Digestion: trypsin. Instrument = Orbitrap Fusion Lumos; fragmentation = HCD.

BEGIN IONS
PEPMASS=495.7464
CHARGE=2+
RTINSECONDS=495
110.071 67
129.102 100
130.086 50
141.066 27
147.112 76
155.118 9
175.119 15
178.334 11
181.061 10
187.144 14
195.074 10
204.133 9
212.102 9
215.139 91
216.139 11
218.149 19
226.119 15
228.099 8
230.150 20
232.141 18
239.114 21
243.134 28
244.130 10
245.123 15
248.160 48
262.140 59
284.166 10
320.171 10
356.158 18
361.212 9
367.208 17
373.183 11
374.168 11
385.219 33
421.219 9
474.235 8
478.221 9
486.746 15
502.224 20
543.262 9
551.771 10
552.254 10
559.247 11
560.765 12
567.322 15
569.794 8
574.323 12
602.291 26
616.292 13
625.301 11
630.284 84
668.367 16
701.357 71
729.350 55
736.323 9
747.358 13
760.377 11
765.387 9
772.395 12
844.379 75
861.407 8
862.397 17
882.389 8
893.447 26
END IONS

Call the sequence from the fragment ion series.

Precursor (2+) at m/z 495.7464: neutral mass 989.478 Da.

y ladder, read from the C-terminal end, beginning with water plus a proton (19.018):
y1 147.112: +128.094 = K
y2 262.140: +115.028 = D
y3 361.212: +99.072 = V
y(n) 747.358: +386.146 = a gap of unknown composition
From the final y ion to the whole peptide (MH+): 243.13 = a gap consistent with D + K, or R + S

The b series is read from the N-terminus and starts from a proton (1.007):
b(n) 373.183: +372.176 = tentatively W + W
b(n) 502.224: +129.041 = E
b(n) 559.247: +57.023 = G
b(n) 630.284: +71.037 = A
b(n) 729.350: +99.066 = V
b(n) 844.379: +115.029 = D
From the last b ion to the whole peptide (MH+, less water): 128.10 = K

Given the precursor mass, the b ion at 373.183 and the y ion at 747.358 break bonds that are 129.05 apart: E

Together the steps give [gap 243.13]EEGAVDK, with each open stretch written as its mass.

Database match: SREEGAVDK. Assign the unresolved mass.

SR weighs 243.133, for the gap of 243.13.
The whole peptide comes to 989.478 Da, against 989.478 measured.

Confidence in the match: 0.99
Interpreted peaks: 129.10 y1-H2O; 130.09 y1-NH3; 147.11 y1; 244.13 y2-H2O; 262.14 y2; 356.16 b3-NH3; 361.21 y3; 373.18 b3; 486.75 precursor-H2O++; 502.22 b4; 559.25 b5; 602.29 a6; 630.28 b6; 701.36 a7; 729.35 b7; 747.36 y7; 844.38 b8